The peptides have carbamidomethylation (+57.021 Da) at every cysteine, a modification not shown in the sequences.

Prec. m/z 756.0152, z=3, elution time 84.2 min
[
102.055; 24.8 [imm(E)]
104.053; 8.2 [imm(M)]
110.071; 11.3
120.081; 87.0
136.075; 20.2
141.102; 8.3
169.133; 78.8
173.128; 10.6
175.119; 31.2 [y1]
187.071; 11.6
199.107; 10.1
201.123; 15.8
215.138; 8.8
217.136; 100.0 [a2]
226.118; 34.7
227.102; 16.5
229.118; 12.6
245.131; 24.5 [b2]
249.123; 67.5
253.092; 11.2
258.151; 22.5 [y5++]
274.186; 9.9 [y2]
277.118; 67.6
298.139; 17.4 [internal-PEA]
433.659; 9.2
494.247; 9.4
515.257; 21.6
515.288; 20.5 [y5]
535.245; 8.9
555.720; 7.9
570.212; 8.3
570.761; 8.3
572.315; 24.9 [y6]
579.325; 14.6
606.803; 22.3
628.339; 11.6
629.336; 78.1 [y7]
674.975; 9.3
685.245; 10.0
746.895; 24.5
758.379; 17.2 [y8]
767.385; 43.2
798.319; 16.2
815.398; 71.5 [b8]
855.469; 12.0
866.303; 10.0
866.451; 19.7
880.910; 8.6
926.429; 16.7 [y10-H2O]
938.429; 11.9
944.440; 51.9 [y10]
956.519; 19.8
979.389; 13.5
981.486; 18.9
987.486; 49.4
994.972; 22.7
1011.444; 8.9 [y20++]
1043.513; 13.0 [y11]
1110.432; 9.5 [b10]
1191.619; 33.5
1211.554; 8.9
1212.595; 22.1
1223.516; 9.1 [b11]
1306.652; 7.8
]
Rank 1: IMPEAVSSIEIVEGEGGPGSVR and an iron(III) ion in place of three protons (+52.911 Da), position not fixed by the fragments, 90%
Protein match: Bet v I/Major latex protein domain-containing protein (AXG93_4776s1230, A0A176VSB3)
Protein positions: 152-173
Neutral mass: 2265.024 Da

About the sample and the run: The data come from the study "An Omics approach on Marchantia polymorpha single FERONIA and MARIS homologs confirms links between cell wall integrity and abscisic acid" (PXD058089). Source organism: Marchantia polymorpha. Sample details: run type: fraction series; material: thallus with rhizoids; pooled conditions: Tak-1, Tak-2, Mpfer-1, Mpmri-1; extract: strong cation exchange fractionation; fraction: SCX fraction 7. enzyme=trypsin. Fragment spectra were generated by HCD and measured on Q Exactive Plus.